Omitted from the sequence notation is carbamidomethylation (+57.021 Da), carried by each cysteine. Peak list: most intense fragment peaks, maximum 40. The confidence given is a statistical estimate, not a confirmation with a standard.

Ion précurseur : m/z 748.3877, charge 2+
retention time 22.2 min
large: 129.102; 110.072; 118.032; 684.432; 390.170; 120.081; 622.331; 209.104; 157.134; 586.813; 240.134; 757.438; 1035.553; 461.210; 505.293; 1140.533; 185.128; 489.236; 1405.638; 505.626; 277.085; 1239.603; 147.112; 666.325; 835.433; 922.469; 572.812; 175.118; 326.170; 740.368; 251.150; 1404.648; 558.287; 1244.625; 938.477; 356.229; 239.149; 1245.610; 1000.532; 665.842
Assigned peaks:
461.21 → y4
938.48 → y9
1140.53 → y11 +SD
1239.60 → y12 +V
356.23 → b3 +KQV
558.29 → b5 +SD
922.47 → b9
1035.55 → b10 +I
586.81 → b11(2+) +H
622.33 → b12(2+) +A
665.84 → b13(2+) +S
239.15 → b2-H2O
240.13 → b2-NH3
110.07 → imm. H
120.08 → imm. F
Putative peptide: KQVSDGVAHIHASF
Confidence in the match: near certain
Alternatives: none close
Modified residues: none
Elemental formula: C66H102N20O20
Calculated mass: 1494.7579 Da
Backbone bonds with an ion: 8 of 13
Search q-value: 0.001
Precursor neutral mass: 1494.761 Da

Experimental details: Recorded for this sample: method: data-dependent acquisition. Proteins were digested with trypsin. Fragmentation was done with HCD.